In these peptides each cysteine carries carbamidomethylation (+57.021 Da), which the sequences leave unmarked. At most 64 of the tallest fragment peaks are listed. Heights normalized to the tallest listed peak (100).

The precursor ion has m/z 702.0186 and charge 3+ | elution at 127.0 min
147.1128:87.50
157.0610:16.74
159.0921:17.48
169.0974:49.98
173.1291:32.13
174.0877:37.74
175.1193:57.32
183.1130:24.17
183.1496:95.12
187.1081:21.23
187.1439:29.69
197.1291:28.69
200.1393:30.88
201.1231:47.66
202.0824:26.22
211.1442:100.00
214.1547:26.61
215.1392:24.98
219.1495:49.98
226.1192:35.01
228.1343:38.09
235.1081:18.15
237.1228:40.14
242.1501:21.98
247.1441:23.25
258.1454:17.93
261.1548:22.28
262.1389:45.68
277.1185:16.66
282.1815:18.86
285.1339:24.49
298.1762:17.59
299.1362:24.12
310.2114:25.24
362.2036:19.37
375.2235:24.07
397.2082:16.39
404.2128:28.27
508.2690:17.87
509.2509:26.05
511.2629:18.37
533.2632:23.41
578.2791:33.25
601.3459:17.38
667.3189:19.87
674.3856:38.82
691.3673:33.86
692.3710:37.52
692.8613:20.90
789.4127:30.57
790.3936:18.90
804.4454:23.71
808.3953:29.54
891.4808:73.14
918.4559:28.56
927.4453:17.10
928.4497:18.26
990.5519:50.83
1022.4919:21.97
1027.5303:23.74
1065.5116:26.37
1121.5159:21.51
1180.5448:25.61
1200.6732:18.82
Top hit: QLFHLADVDFEDERLEK (prob. 0.90)
PTMs: none
Chemical formula: C94H142N24O31
Calculated mass: 2103.0273 Da
Mass error: +3.2 ppm
Bonds covered: 7 of 16
From protein: glutathione transferase (gst-13, Q22814)
Position in protein: 20-36
Species: Caenorhabditis elegans
Order not fixed by the main ion series: Q1-L2, F3-V8, E13-E16
Ion assignments:
147.1128 y1
674.3856 y5
789.4127 y6
808.3953 b7-NH3
918.4559 y7
404.2128 b7-H2O++
214.1547 a2
1065.5116 y8
509.2509 b4-NH3
1180.5448 y9
533.2632 y8++
242.1501 b2
1022.4919 b9-NH3
511.2629 b9-H2O++
258.1454 y2-H2O
508.2690 b4-H2O

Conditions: Species listed for the study: Caenorhabditis elegans and Homo sapiens. Protein cleavage by trypsin. Fragmentation was carried out by HCD, with Q Exactive HF as the instrument.